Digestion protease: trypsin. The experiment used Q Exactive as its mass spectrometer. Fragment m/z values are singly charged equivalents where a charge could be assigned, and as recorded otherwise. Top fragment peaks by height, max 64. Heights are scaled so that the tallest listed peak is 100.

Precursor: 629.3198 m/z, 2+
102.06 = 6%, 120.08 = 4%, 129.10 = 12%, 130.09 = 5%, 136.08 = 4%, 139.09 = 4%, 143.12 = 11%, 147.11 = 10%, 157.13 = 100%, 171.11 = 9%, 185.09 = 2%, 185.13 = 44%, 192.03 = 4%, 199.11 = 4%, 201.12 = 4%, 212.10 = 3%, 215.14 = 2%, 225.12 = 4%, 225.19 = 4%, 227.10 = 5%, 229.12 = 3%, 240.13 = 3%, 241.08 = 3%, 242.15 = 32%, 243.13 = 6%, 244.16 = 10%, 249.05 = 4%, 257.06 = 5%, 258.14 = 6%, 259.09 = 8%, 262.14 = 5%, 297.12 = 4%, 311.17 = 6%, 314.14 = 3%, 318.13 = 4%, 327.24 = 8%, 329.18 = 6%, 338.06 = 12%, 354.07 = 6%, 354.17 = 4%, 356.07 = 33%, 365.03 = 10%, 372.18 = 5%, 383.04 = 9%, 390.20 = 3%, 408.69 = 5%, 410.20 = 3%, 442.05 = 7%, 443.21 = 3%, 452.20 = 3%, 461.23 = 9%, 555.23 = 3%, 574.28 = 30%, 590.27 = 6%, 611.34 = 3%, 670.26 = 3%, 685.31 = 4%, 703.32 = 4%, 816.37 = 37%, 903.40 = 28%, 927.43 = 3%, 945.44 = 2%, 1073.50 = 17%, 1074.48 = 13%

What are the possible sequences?
AIGLSPEEAQDK - 99%

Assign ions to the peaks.
157.13,a2
185.13,b2
816.37,y7
242.15,b3
903.40,y8
1073.50,y10
129.10,y1-H2O
143.12,int(IG-CO)
147.11,y1
171.11,int(IG)
461.23,y4
259.09,int(EE)
258.14,int(GLS)
102.06,imm. E
590.27,y5
408.69,y7++
262.14,y2
227.10,int(PE)
130.09,y1-NH3
201.12,int(LS)
199.11,int(PE-CO)
390.20,y3
452.20,y8++
443.21,y8-H2O++
670.26,int(PEEAQD)
240.13,int(GLS-H2O)
241.08,int(EE-H2O)
185.09,int(SP)

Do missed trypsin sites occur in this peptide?
No missed cleavages.

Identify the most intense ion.
The signal at m/z 157.13 corresponds to a2, namely the first 2 residues (AI), charge 1+, minus CO.

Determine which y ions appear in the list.
y1, y2, y3, y4, y5, y7, y8 and y10.